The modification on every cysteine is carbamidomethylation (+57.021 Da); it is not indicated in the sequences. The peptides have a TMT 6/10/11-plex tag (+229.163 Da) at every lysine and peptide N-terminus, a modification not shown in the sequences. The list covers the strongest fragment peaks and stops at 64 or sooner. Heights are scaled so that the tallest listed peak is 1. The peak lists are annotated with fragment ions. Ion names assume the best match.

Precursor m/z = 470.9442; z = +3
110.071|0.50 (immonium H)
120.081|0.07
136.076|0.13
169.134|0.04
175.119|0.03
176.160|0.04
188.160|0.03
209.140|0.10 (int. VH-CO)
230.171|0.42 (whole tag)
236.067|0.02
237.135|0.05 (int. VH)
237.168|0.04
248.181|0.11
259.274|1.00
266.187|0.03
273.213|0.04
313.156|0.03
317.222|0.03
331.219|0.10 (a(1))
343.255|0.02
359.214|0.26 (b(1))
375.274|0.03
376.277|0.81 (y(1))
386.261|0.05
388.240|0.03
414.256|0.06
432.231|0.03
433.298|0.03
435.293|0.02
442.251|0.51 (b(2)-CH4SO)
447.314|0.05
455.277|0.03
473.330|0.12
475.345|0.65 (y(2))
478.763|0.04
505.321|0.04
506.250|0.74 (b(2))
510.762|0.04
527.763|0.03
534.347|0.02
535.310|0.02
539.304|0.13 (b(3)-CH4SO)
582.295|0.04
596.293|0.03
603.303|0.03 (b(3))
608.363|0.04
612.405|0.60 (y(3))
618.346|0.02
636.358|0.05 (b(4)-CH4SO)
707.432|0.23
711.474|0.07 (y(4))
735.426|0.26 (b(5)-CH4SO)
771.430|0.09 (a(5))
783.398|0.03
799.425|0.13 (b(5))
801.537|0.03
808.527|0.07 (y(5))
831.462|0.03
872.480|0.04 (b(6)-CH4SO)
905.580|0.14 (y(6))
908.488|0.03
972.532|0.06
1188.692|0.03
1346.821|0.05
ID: EM(+15.99)PPVHVK (confident, 99%)
Formula: C58[13C]8H109N13[15N]2O16S
Calculated mass: 1409.8107 Da
Cleavages seen: 7 of 7
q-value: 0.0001
Neutral mass: 1409.811 Da
Residues the ladder does not order: none

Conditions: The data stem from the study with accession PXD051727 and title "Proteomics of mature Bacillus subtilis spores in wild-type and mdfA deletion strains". Sample organism: Bacillus subtilis PY79. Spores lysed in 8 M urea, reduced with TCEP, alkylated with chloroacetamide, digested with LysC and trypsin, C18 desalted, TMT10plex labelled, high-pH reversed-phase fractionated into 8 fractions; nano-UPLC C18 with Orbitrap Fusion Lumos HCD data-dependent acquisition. Experimental condition: strain: PY79; material: mature spores; extract: high pH reversed-phase peptide fraction; fraction: 3. Proteolysis: trypsin.